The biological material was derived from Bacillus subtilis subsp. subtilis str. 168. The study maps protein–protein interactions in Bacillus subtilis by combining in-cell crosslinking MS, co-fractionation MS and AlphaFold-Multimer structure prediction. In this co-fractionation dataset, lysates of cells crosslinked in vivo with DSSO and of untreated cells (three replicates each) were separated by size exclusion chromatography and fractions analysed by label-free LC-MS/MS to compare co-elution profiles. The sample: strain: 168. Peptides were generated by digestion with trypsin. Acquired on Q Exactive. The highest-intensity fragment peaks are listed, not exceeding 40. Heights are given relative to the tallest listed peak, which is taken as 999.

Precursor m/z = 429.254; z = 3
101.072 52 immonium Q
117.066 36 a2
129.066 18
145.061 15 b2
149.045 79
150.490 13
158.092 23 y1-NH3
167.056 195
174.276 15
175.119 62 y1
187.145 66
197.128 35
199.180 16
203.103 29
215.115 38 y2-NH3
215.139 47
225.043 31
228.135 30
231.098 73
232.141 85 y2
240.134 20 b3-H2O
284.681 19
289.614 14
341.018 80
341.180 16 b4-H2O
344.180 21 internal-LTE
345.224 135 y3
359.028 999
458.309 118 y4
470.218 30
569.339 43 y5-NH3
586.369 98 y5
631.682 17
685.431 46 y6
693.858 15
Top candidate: GSLTEIVQIIGR
Certainty: 0.99
Modifications: none
Bond coverage: 7 of 11
From protein: Putative ATP-dependent helicase YeeB (yeeB, O34469)